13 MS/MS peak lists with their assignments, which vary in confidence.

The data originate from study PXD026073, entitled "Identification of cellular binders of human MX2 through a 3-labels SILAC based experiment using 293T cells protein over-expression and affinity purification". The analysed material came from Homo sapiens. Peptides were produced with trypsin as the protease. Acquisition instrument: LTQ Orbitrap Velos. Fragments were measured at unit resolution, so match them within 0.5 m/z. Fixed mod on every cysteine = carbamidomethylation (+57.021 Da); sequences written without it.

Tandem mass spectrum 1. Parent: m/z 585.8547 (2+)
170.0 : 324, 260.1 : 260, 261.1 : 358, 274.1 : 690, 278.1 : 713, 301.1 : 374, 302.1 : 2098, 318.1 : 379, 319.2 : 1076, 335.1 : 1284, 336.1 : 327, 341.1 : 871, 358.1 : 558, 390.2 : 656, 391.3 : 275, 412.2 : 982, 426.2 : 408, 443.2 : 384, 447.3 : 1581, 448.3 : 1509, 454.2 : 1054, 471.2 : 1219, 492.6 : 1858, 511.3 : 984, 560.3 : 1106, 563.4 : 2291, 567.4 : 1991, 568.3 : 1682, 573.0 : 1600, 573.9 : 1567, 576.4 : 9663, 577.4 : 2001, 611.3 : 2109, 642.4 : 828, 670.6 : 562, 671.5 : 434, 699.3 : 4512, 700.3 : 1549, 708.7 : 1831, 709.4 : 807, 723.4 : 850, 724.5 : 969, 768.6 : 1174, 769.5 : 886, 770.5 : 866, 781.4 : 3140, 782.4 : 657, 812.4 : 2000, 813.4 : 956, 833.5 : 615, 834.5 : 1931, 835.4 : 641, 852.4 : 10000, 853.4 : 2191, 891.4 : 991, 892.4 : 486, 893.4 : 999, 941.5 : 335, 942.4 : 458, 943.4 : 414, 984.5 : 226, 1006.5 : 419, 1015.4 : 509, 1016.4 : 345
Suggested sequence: WK[+4.0251]AGLYGLPR[+6.0201], confident
Theoretical neutral mass: 1169.6954 Da
Backbone bonds with an ion: 7 of 9
Residues whose order the peaks leave open: G7-L8, P9-R10
Explained peaks: y2-H2O at 260.1; y2-NH3 at 261.1; y2 at 278.1; b2-H2O at 301.1; b2-NH3 at 302.1; b2 at 319.2; b3 at 390.2; b4 or b8²⁺ at 447.3; y4 at 448.3; b5 at 560.3; precursor-H2O²⁺ at 576.4; y5 at 611.3; b6 at 723.4; y6 at 724.5; y7 at 781.4; y7 13C at 782.4; y8-H2O at 834.5; y8 at 852.4; y8 13C at 853.4; b8 at 893.4; y9 at 984.5

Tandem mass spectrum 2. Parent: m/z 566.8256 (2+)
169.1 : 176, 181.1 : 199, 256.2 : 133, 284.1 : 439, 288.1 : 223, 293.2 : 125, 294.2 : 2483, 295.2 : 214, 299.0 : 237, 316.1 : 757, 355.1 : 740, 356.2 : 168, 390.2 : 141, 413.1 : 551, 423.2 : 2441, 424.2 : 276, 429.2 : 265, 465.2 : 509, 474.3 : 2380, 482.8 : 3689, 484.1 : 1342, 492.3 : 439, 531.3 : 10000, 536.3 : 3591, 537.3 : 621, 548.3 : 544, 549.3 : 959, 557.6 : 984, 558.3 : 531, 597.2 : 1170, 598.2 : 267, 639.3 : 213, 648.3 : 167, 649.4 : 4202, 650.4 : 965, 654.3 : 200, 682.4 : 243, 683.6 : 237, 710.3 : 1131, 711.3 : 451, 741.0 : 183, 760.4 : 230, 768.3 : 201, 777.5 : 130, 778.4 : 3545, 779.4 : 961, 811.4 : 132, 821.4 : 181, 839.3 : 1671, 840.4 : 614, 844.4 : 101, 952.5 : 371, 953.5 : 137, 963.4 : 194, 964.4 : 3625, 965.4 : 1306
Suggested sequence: APWELLELR[+6.0201], confident
Theoretical neutral mass: 1131.6384 Da
Backbone bonds with an ion: 8 of 8
Residues whose order the peaks leave open: none
Explained peaks: b2 at 169.1; y2 at 294.2; b3 at 355.1; b3 13C at 356.2; y3 at 423.2; y3 13C at 424.2; y7²⁺ at 482.8; b4 at 484.1; y8²⁺ at 531.3; y4 at 536.3; y4 13C at 537.3; precursor-H2O²⁺ at 557.6; b5 at 597.2; b5 13C at 598.2; y5 at 649.4; y5 13C at 650.4; a6 at 682.4; b6 at 710.3; b6 13C at 711.3; y6-H2O at 760.4; y6 at 778.4; y6 13C at 779.4; b7 at 839.3; b7 13C at 840.4; b8 at 952.5; b8 13C at 953.5; y7 at 964.4; y7 13C at 965.4

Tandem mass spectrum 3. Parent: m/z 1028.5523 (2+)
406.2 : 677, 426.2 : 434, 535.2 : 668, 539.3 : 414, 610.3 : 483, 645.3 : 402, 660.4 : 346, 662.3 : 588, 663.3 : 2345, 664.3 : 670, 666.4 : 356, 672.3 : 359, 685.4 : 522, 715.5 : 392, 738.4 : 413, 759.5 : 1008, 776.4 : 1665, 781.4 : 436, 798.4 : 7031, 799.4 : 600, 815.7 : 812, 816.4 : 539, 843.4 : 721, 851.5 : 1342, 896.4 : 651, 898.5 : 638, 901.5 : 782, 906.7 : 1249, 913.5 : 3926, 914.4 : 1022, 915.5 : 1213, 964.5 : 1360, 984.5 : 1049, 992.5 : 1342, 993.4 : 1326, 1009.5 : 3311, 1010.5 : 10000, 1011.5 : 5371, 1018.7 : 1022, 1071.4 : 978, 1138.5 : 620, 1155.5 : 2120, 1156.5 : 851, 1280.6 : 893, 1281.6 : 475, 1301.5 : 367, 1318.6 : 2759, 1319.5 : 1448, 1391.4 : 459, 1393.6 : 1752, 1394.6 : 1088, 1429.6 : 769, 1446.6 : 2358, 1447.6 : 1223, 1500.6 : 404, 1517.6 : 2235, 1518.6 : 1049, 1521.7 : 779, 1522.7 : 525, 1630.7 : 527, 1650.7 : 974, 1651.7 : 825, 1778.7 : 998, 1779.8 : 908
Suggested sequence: LLQALAQYQNHLQEQPR[+6.0201], confident
Theoretical neutral mass: 2055.0957 Da
Backbone bonds with an ion: 13 of 16
Residues whose order the peaks leave open: Q9-N10, P16-R17
Explained peaks: y3 at 406.2; b4 at 426.2; y4 at 535.2; b5 at 539.3; b6 at 610.3; y5-H2O at 645.3; y5 at 663.3; y5 13C at 664.3; b7 at 738.4; y12²⁺ at 759.5; y6 at 776.4; y13²⁺ at 815.7; y14²⁺ at 851.5; y7-NH3 at 896.4; b8 at 901.5; y7 at 913.5; y7 13C at 914.4; y15²⁺ at 915.5; y8-H2O at 1009.5; y8-NH3 at 1010.5; y8-NH3 13C at 1011.5; y9-NH3 at 1138.5; y9 at 1155.5; y9 13C at 1156.5; b11 at 1280.6; b11 13C at 1281.6; y10-NH3 at 1301.5; y10 at 1318.6; y10 13C at 1319.5; b12 at 1393.6; b12 13C at 1394.6; y11-NH3 at 1429.6; y11 at 1446.6; y11 13C at 1447.6; y12-NH3 at 1500.6; y12 at 1517.6; y12 13C at 1518.6; b13 at 1521.7; b13 13C at 1522.7; y13 at 1630.7; b14 at 1650.7; b14 13C at 1651.7; b15 at 1778.7; b15 13C at 1779.8

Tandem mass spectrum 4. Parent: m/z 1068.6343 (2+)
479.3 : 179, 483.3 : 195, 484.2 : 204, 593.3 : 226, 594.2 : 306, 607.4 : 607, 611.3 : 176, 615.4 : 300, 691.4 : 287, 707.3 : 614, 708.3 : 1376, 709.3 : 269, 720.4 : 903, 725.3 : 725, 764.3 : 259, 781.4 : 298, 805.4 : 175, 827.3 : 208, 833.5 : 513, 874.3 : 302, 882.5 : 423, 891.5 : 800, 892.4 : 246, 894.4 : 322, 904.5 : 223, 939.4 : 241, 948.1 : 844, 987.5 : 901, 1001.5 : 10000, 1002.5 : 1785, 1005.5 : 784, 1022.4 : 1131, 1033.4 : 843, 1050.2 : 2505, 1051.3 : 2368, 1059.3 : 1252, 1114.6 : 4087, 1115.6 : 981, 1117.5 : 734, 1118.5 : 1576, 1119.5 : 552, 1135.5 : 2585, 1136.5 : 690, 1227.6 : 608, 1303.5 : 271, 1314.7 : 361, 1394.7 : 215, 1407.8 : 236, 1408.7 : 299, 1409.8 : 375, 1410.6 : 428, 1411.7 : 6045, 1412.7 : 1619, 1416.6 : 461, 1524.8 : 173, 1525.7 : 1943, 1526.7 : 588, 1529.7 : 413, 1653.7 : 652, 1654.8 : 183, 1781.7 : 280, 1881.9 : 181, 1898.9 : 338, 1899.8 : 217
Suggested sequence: QIIQQNPSLLPALLQQIGR[+6.0201], confident
Theoretical neutral mass: 2135.2522 Da
Backbone bonds with an ion: 15 of 18
Residues whose order the peaks leave open: Q1-I2, Q16-I17, G18-R19
Explained peaks: y4 at 479.3; b5-H2O at 593.3; b5-NH3 at 594.2; y5 at 607.4; b5 at 611.3; b6-H2O at 707.3; b6-NH3 at 708.3; b6-NH3 13C at 709.3; y6 at 720.4; b6 at 725.3; b7-NH3 at 805.4; y15²⁺ at 827.3; y7 at 833.5; y16-H2O²⁺ at 882.5; y16²⁺ at 891.5; y8 at 904.5; y17²⁺ at 948.1; y9 at 1001.5; y9 13C at 1002.5; b9-NH3 at 1005.5; b9 at 1022.4; precursor-H2O²⁺ at 1059.3; y10 at 1114.6; y10 13C at 1115.6; b10-H2O at 1117.5; b10-NH3 at 1118.5; b10-NH3 13C at 1119.5; b10 at 1135.5; b10 13C at 1136.5; y11 at 1227.6; b12 at 1303.5; y12 at 1314.7; y13-NH3 at 1394.7; y13 at 1411.7; y13 13C at 1412.7; b13 at 1416.6; y14 at 1525.7; y14 13C at 1526.7; b14 at 1529.7; y15 at 1653.7; y15 13C at 1654.8; b17 at 1898.9; b17 13C at 1899.8

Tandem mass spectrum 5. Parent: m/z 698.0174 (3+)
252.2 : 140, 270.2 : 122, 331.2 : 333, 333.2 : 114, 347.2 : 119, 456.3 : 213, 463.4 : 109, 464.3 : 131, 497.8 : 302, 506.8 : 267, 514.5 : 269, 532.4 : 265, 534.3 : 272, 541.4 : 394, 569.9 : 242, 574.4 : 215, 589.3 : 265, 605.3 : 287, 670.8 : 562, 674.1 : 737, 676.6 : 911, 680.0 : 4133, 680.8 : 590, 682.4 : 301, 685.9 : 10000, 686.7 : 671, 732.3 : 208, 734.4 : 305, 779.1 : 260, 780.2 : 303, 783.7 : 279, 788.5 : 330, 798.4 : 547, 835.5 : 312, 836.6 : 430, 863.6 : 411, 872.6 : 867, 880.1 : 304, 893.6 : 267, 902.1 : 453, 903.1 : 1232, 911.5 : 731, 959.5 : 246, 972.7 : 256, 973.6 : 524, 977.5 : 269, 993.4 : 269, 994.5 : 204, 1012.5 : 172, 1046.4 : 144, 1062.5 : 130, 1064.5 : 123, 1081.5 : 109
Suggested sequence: GYLR[+6.0201]PEICWLNWDMTK[+4.0251], likely
Explained peaks: y10²⁺ at 685.9; y6 at 798.4; b7 at 835.5; y13²⁺ at 880.1; y7 at 911.5; b8-H2O at 977.5

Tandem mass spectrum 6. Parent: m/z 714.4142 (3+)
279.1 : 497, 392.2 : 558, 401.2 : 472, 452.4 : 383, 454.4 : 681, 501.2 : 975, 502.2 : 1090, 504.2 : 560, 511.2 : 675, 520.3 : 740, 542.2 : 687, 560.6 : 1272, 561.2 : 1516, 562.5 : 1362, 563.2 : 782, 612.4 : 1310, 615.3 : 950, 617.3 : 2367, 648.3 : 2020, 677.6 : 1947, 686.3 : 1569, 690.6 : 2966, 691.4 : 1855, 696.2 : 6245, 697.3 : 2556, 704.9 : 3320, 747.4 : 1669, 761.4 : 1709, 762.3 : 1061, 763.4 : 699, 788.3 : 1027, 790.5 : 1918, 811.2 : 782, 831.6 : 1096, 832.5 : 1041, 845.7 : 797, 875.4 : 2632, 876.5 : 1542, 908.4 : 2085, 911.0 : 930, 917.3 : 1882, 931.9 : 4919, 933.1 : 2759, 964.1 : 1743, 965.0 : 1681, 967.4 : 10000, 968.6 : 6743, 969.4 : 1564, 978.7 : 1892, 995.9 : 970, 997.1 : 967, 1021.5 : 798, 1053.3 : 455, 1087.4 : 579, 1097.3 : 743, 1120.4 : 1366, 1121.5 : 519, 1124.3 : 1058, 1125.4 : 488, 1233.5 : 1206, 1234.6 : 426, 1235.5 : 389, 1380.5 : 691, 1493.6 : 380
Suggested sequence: ALVQTEDHLLLFLQQLAGK[+4.0251], confident
Theoretical neutral mass: 2140.2194 Da
Backbone bonds with an ion: 10 of 18
Residues whose order the peaks leave open: A1-L9
Explained peaks: y3 at 279.1; y4 at 392.2; b9²⁺ at 504.2; y9²⁺ at 511.2; y5 at 520.3; b10²⁺ at 561.2; b11²⁺ at 617.3; y6 at 648.3; b12²⁺ or y18³⁺ at 690.6; b13²⁺ at 747.4; y7 at 761.4; y7 13C at 762.3; b15²⁺ at 875.4; y8 at 908.4; b16²⁺ at 931.9; b17²⁺ at 967.4; b18²⁺ at 995.9; y9 at 1021.5; b10 at 1120.4; b10 13C at 1121.5; b11 at 1233.5; b11 13C at 1234.6; b13 at 1493.6

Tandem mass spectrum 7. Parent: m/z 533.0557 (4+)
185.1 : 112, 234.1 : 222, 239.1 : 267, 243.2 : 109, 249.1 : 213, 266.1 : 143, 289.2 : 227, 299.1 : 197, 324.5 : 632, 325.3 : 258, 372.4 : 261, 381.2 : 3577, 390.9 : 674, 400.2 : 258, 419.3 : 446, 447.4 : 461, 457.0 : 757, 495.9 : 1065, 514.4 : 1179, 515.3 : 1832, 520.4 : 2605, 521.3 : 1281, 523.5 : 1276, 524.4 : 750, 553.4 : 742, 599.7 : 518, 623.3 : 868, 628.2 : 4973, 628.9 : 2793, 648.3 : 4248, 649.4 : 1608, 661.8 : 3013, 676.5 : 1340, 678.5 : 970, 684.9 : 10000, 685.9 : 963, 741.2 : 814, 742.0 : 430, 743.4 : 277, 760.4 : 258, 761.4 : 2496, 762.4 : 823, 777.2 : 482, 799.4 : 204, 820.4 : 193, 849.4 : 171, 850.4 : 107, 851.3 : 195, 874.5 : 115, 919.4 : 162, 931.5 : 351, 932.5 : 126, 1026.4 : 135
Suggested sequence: GHPTPTPR[+6.0201]VR[+6.0201]WALAGNQPR[+6.0201], probable
Theoretical neutral mass: 2128.1901 Da
Backbone bonds with an ion: 4 of 18
Residues whose order the peaks leave open: G1-A12, N16-R19
Explained peaks: y5²⁺ at 289.2; y7²⁺ at 381.2; y4 at 520.4; y6 at 648.3; b12²⁺ at 684.9; b13²⁺ at 741.2; y7-H2O at 743.4; y7 at 761.4; y7 13C at 762.4; b14²⁺ at 777.2; b9-H2O at 931.5

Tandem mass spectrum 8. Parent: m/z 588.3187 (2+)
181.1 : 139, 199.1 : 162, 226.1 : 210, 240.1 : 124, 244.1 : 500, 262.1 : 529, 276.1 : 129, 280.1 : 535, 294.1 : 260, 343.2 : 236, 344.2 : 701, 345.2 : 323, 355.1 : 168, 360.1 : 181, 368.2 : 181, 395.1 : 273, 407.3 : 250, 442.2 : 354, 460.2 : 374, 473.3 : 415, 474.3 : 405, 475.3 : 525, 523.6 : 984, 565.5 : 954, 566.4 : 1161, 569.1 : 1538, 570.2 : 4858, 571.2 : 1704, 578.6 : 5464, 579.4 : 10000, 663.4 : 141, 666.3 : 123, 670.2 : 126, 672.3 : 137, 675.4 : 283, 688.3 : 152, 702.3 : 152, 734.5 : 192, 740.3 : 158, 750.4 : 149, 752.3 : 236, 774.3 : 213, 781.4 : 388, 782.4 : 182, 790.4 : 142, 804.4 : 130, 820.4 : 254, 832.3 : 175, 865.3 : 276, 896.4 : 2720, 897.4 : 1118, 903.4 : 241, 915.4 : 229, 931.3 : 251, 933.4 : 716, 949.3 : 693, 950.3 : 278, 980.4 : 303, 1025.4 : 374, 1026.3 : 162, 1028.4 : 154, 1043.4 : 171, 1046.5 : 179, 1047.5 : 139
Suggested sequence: IINYR[+6.0201]DDEK[+4.0251], confident
Theoretical neutral mass: 1174.6227 Da
Backbone bonds with an ion: 5 of 8
Residues whose order the peaks leave open: N3-R5
Explained peaks: y2-H2O at 262.1; y2 at 280.1; y3 at 395.1; y7²⁺ at 475.3; precursor-H2O²⁺ at 579.4; b5 at 666.3; b6 at 781.4; b6 13C at 782.4; b7 at 896.4; b7 13C at 897.4; y7-H2O at 931.3; y7 at 949.3; y7 13C at 950.3; b8 at 1025.4; b8 13C at 1026.3

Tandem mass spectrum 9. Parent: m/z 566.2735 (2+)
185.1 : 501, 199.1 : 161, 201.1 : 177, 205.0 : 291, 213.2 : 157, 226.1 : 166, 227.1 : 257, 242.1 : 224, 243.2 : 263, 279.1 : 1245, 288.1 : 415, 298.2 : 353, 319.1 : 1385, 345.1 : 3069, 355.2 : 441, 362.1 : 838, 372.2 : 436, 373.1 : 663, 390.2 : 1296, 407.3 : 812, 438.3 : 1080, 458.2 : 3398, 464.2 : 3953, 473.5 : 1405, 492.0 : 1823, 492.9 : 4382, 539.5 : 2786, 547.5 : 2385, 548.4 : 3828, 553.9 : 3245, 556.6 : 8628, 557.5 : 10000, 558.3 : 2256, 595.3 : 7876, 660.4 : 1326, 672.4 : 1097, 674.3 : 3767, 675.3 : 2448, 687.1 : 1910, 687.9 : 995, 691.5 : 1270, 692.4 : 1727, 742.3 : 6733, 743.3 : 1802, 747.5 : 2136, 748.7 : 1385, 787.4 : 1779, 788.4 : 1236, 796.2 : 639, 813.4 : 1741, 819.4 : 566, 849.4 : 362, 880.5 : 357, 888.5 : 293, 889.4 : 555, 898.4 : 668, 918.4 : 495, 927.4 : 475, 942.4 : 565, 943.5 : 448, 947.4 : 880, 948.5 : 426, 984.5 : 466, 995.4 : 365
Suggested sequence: FGNAFHLCR[+10.0083], confident
Theoretical neutral mass: 1130.5319 Da
Backbone bonds with an ion: 8 of 8
Residues whose order the peaks leave open: none
Explained peaks: y1 at 185.1; b2 at 205.0; y4²⁺ at 298.2; b3 at 319.1; y2 at 345.1; a4 at 362.1; b4-H2O at 372.2; b4-NH3 at 373.1; b4 at 390.2; y6²⁺ at 407.3; y3 at 458.2; y7²⁺ at 464.2; y8²⁺ at 492.9; precursor-H2O²⁺ at 557.5; y4 at 595.3; b6 at 674.3; y5 at 742.3; y5 13C at 743.3; b7 at 787.4; y6 at 813.4; y7 at 927.4; b8 at 947.4; b8 13C at 948.5; y8 at 984.5

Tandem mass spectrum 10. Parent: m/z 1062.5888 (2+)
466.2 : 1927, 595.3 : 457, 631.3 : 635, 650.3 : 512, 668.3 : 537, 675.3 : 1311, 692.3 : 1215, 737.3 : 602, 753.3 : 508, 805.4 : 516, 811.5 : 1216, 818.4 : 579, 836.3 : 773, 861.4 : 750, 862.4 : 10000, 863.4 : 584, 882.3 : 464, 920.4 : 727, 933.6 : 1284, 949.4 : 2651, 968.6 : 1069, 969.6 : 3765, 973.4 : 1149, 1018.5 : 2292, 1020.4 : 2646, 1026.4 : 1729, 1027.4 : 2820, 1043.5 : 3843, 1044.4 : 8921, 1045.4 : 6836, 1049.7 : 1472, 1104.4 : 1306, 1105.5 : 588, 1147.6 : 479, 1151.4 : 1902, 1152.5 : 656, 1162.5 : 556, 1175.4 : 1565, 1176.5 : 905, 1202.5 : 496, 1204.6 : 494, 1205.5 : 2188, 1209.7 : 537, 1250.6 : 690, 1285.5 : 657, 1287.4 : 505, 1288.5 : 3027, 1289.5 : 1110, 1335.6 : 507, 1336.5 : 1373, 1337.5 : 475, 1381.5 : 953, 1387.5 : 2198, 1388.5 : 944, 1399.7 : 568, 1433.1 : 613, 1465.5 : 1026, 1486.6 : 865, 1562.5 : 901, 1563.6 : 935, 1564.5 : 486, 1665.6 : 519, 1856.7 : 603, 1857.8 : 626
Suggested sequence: ADAPVALVVHMAPASVLVDSR[+6.0201], probable
Theoretical neutral mass: 2123.1504 Da
Backbone bonds with an ion: 9 of 20
Residues whose order the peaks leave open: A3-L7, P13-V16, L17-R21
Explained peaks: y5 at 595.3; b8 at 737.3; b9-H2O at 818.4; b9 at 836.3; b18-H2O²⁺ at 862.4; y9 at 949.4; y19²⁺ at 969.6; b10 at 973.4; y10 at 1020.4; y20²⁺ at 1027.4; b11 at 1104.4; b11 13C at 1105.5; y11 at 1151.4; y11 13C at 1152.5; b12 at 1175.4; b12 13C at 1176.5; y12 at 1288.5; y12 13C at 1289.5; y13 at 1387.5; y13 13C at 1388.5; y14 at 1486.6

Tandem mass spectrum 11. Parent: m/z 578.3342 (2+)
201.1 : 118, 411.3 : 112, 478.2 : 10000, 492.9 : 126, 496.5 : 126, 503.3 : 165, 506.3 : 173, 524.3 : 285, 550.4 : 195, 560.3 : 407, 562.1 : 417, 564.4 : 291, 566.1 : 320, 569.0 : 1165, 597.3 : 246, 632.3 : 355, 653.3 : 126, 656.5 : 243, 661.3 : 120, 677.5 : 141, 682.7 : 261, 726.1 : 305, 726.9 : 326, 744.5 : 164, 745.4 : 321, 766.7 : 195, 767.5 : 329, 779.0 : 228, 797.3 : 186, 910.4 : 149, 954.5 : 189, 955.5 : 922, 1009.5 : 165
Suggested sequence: SLPLLENQ[+0.9840]IK, likely / SLPLLEN[+0.9840]QIK, unlikely
Same sequence; the site is what is uncertain.
Explained peaks for the leading candidate: b2 at 201.1; y8²⁺ at 478.2; y4 at 503.3; b5-H2O at 506.3; b5 at 524.3; precursor-H2O²⁺ at 569.0; y5 at 632.3; b6 at 653.3; y6 at 745.4; b7 at 767.5; y8 at 955.5; b9 at 1009.5

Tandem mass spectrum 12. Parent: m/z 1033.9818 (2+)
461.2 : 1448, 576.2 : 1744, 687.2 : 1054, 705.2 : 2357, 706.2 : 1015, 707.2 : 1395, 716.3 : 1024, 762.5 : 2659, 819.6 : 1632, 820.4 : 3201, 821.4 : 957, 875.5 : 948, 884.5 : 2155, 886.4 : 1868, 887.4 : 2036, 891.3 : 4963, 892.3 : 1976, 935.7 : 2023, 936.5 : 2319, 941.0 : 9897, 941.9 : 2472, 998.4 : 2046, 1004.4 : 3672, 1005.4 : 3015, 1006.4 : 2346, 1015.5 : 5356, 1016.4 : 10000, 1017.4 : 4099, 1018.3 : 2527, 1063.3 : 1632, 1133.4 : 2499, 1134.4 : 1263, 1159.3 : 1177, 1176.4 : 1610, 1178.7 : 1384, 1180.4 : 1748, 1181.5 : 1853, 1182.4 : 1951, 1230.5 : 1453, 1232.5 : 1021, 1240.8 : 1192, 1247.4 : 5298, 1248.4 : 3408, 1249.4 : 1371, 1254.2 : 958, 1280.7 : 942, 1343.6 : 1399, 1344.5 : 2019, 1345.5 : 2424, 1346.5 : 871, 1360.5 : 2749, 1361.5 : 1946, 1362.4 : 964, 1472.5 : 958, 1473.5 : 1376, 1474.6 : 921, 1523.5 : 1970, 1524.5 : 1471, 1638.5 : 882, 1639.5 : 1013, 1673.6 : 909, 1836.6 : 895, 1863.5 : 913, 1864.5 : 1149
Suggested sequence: ADLEDYLNELWEDKEGK, confident
Theoretical neutral mass: 2065.9480 Da
Backbone bonds with an ion: 12 of 16
Specificity: one end was not made by the enzyme
Residues whose order the peaks leave open: E4-D5, K14-K17
Explained peaks: y4 at 461.2; y5 at 576.2; y6-H2O at 687.2; y6 at 705.2; y6 13C at 706.2; b6 at 707.2; y12²⁺ at 762.5; b7 or y13²⁺ at 820.4; y14²⁺ at 884.5; y7 at 891.3; y7 13C at 892.3; y15²⁺ at 941.0; y16²⁺ at 998.4; y8 at 1004.4; b9 at 1063.3; y9 at 1133.4; y9 13C at 1134.4; b10-NH3 at 1159.3; b10 at 1176.4; y10-NH3 at 1230.5; y10 at 1247.4; y10 13C at 1248.4; y11-NH3 at 1343.6; b11-H2O at 1344.5; b11-NH3 at 1345.5; b11-NH3 13C at 1346.5; y11 at 1360.5; y11 13C at 1361.5; b12-H2O at 1473.5; b12-H2O 13C at 1474.6; y12 at 1523.5; y12 13C at 1524.5

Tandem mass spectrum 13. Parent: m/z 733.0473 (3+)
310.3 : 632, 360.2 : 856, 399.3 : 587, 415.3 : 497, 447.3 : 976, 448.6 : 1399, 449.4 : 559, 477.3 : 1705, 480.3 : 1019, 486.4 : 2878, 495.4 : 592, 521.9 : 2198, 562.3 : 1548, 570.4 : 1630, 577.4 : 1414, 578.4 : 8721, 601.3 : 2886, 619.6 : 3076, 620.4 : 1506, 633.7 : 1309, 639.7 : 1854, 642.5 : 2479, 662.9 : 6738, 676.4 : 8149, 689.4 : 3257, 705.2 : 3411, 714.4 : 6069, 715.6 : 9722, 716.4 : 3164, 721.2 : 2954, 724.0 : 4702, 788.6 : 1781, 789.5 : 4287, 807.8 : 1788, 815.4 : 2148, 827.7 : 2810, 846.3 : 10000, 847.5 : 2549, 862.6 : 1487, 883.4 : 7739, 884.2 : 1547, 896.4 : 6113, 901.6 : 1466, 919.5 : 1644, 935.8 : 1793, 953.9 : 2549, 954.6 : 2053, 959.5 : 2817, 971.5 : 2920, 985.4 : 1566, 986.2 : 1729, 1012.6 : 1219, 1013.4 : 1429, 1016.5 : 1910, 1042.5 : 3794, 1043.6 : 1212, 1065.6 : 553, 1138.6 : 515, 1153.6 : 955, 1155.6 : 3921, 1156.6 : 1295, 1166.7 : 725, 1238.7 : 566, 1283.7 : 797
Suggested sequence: [+42.0106]-IMDQAITVGAPVIGLNDSGGAR, likely
Explained peaks: y4 at 360.2; y5 at 447.3; y10²⁺ at 480.3; y6 at 562.3; b11²⁺ at 570.4; y12²⁺ at 578.4; b5 at 601.3; b12²⁺ at 619.6; y14²⁺ at 642.5; y7 or b13²⁺ at 676.4; b14²⁺ at 705.2; b6 at 714.4; y8 at 789.5; b7 at 815.4; y9 at 846.3; y9 13C at 847.5; b8-H2O at 896.4; b18²⁺ at 919.5; y10 at 959.5; b9 at 971.5; b10 at 1042.5; b10 13C at 1043.6; y12-NH3 at 1138.6; y12 at 1155.6; y12 13C at 1156.6; b12 at 1238.7; y14 at 1283.7